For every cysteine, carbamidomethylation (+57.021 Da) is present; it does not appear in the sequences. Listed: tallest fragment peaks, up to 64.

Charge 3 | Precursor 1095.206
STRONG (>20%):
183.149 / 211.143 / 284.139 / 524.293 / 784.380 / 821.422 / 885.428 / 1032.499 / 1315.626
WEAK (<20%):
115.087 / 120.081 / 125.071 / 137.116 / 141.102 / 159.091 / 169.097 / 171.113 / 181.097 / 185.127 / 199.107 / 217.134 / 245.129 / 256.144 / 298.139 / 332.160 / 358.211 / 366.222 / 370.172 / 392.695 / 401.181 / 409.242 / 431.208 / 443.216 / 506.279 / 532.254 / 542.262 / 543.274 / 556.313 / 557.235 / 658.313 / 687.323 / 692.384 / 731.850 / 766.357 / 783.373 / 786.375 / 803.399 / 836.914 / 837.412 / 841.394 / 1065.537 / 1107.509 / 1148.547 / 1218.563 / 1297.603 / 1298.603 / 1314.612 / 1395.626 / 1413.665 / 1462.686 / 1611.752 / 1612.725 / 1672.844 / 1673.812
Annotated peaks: 120.081 is imm F, 141.102 is internal AP-28, 159.091 is imm W, 169.097 is internal AP, 183.149 is internal PL-28, 185.127 is y1, 199.107 is y3-18^2+, 211.143 is internal PL, 217.134 is internal PF-28, 245.129 is internal PF, 256.144 is internal PW-28, 284.139 is internal PW, 298.139 is internal PAE, 332.160 is internal PFS, 358.211 is internal PLF, 366.222 is b3, 370.172 is internal PGSQ, 392.695 is y7^2+, 409.242 is internal PTPL, 431.208 is internal FPW, 443.216 is y8^2+, 506.279 is b5-18, 524.293 is b5, 532.254 is internal PWFT, 542.262 is internal PAEPF, 543.274 is y4, 556.313 is internal PTPLF, 658.313 is y11^2+, 687.323 is y6, 692.384 is b7, 731.850 is y12^2+, 766.357 is y7-18, 784.380 is y7, 803.399 is b8-18, 821.422 is b8, 836.914 is y14^2+, 837.412 is y14^2+ M+1, 885.428 is y8, 1032.499 is y9, 1065.537 is b10, 1218.563 is y10, 1297.603 is y11-18, 1298.603 is y11-17, 1315.626 is y11, 1413.665 is b14, 1462.686 is y12, 1611.752 is b16, 1672.844 is y14
Sequence: K[Label:13C(6)15N(2)]QTSAPAEPFSSSSPTPLFPWFTPGSQTER[Label:13C(6)15N(4)] (confidence 0.99)
Calculated monoisotopic mass: 3282.5952 Da
Matched intensity: 89%
Cleavages seen: 16 of 29
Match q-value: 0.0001
Protein: Histone-lysine N-methyltransferase 2A (KMT2A, Q03164)
Protein positions: 818-847
Species: Homo sapiens
Precursor neutral mass: 3282.596 Da
Order taken from the database: K1-T3, S4-A5, P6-A7, P9-F10, P15-T16, P17-L18, G25-S26, Q27-E29

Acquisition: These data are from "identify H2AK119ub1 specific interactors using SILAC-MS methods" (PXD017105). Derived from Homo sapiens. The study seeks nuclear proteins that bind specifically to nucleosomes carrying H2A lysine 119 monoubiquitination. Immobilised unmodified H2A or H2AK119ub1 mononucleosomes were incubated with SILAC light or heavy 293T nuclear extracts, and the pull-downs were combined and analysed in forward and label-swapped reverse experiments, each in duplicate. Sample conditions: strain: HEK293T; material: nuclear extract pull-down; extract: mononucleosome pull-down, in-gel digest; bait: H2AK119ub1 mononucleosome and unmodified H2A mononucleosome mixed. The sample was digested using trypsin. The peptide ions were fragmented by HCD; the mass spectrometer was Q Exactive.